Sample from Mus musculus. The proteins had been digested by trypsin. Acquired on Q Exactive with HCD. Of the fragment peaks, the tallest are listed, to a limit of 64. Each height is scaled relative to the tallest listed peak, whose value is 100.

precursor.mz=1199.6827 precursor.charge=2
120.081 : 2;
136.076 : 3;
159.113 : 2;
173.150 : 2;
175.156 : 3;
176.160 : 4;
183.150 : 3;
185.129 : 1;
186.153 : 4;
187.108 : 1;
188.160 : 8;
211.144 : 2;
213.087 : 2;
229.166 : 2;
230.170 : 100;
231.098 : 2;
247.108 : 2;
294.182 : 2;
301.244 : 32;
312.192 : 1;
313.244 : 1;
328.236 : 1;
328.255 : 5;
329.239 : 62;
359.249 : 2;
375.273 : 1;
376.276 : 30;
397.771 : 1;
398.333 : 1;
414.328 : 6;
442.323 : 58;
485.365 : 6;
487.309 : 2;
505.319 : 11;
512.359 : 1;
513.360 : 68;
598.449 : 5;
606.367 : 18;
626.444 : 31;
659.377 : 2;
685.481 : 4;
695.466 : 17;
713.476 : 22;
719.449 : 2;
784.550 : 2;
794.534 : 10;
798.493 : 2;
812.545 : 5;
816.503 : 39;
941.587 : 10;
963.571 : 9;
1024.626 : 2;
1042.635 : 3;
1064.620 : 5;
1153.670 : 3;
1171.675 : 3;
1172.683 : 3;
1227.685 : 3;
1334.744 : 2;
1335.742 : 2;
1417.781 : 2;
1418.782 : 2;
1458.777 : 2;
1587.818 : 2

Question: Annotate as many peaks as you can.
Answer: 376.276 is y1; 505.319 is y2; 606.367 is y3; 719.449 is y4; 816.503 is y5; 963.571 is y6; 1064.620 is y7; 1227.685 is y8; 329.239 is b1; 442.323 is b2; 513.360 is b3; 626.444 is b4; 713.476 is b5; 812.545 is b6; 941.587 is b7; 1042.635 is b8; 1171.675 is b9; 1334.744 is b10; 359.249 is y1-NH3; 487.309 is y2-H2O; 798.493 is y5-H2O; 695.466 is b5-H2O; 794.534 is b6-H2O; 1024.626 is b8-H2O; 1153.670 is b9-H2O; 1417.781 is b11-H2O; 301.244 is a1; 414.328 is a2; 485.365 is a3; 598.449 is a4; 685.481 is a5; 784.550 is a6; 159.113 is int SV-CO; 183.150 is int PL-CO; 185.129 is int LA; 187.108 is int SV; 211.144 is int PL; 213.087 is int ET-H2O; 231.098 is int ET; 294.182 is int PLT-H2O; 312.192 is int PLT; 120.081 is Imm-F; 136.076 is Imm-Y; 230.170 is cleaved tag; 1172.683 is b9 M+1; 1335.742 is b10 M+1; 1418.782 is b11-H2O M+1

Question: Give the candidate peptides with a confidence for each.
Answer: [TMT6plex]-VLALSVETEYTFPLTEK[TMT6plex], high, 99%

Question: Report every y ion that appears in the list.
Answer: y1, y2, y3, y4, y5, y6, y7 and y8.

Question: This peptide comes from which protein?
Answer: Large ribosomal subunit protein uL10 (Rplp0, P14869), residues 248 to 264.

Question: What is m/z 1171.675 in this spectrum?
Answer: m/z: 1171.675 | Ion: b9 | Description: the first 9 residues (VLALSVETE), charge 1+